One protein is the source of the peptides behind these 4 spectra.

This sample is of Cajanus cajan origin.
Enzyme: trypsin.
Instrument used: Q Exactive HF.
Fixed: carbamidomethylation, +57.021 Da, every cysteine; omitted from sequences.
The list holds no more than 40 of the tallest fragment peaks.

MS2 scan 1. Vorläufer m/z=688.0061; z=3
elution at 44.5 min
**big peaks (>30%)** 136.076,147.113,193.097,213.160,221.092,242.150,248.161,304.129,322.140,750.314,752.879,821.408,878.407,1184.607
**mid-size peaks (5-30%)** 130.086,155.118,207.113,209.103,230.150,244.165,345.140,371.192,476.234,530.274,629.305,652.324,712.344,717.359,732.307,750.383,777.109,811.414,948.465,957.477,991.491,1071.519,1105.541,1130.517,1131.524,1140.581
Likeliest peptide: GYTVHATVQNLKDEEETK
Probability correct: 99%
Fragment annotation: {"147.113": "y1", "248.161": "y2", "750.314": "y6", "878.407": "y7", "991.491": "y8", "1105.541": "y9", "717.359": "y12^2", "752.879": "y13^2", "821.408": "y14^2", "221.092": "b2", "322.140": "b3", "629.305": "b6", "957.477": "b9", "1071.519": "b10", "1184.607": "b11", "130.086": "y1-NH3", "230.150": "y2-H2O", "732.307": "y6-H2O", "304.129": "b3-H2O", "712.344": "b7-H2O", "811.414": "b8-H2O", "193.097": "a2", "209.103": "internal HA", "136.076": "immonium Y"}

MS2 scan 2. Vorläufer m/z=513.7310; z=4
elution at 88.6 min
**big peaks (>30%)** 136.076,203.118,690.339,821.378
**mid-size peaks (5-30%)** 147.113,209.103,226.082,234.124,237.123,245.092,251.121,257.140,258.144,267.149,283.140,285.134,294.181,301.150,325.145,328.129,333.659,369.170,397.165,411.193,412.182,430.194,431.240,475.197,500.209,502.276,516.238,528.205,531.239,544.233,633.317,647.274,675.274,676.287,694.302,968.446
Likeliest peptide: GDKETYENFFMGMAHFK
Probability correct: 99%
Fragment annotation: {"147.113": "y1", "294.181": "y2", "431.240": "y3", "502.276": "y4", "633.317": "y5", "690.339": "y6", "821.378": "y7", "411.193": "y7^2", "968.446": "y8", "301.150": "b3", "430.194": "b4", "531.239": "b5", "694.302": "b6", "283.140": "b3-H2O", "676.287": "b6-H2O", "209.103": "internal AH", "257.140": "internal HF-CO", "258.144": "internal KE", "285.134": "internal HF", "397.165": "internal GMAH", "136.076": "immonium Y"}

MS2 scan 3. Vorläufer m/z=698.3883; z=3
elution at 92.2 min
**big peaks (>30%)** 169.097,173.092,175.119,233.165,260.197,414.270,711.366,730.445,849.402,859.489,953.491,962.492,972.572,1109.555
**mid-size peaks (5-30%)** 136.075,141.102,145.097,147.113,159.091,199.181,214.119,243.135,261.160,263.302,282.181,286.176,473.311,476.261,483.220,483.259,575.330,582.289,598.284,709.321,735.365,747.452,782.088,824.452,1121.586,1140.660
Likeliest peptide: DPEKQILEPAIEGTVNVLK
Probability correct: 99%
Fragment annotation: {"147.113": "y1", "260.197": "y2", "473.311": "y4", "730.445": "y7", "859.489": "y8", "972.572": "y9", "1140.660": "y11", "598.284": "b5", "711.366": "b6", "824.452": "b7", "953.491": "b8", "1121.586": "b10", "282.181": "internal PAI", "483.259": "internal PEKQ"}

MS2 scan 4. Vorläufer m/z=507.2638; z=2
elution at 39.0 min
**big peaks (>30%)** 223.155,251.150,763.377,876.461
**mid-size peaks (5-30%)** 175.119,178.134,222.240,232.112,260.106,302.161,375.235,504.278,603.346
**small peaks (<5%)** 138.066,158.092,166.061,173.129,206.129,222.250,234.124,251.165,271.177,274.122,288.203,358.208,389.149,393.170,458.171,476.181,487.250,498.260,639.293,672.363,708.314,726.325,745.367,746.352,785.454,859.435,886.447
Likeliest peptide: HLCVESIR
Probability correct: 99%
Fragment annotation: {"175.119": "y1", "288.203": "y2", "375.235": "y3", "504.278": "y4", "603.346": "y5", "763.377": "y6", "876.461": "y7", "251.150": "b2", "639.293": "b5", "726.325": "b6", "158.092": "y1-NH3", "271.177": "y2-NH3", "358.208": "y3-NH3", "487.250": "y4-NH3", "745.367": "y6-H2O", "746.352": "y6-NH3", "859.435": "y7-NH3", "393.170": "b3-H2O", "708.314": "b6-H2O", "223.155": "a2", "498.260": "parent-H2O^2", "232.112": "internal CV-CO", "260.106": "internal CV", "274.122": "internal LC", "389.149": "internal CVE", "476.181": "internal CVES"}

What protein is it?
Dihydroflavonol-4-reductase (KK1_020434, A0A151UA70).

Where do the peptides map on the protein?
GYTVHATVQNLKDEEETK (26-43), DPEKQILEPAIEGTVNVLK (92-110), GDKETYENFFMGMAHFK (211-227), HLCVESIR (246-253).

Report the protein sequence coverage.
The covered part amounts to 62 of 321 residues (19%).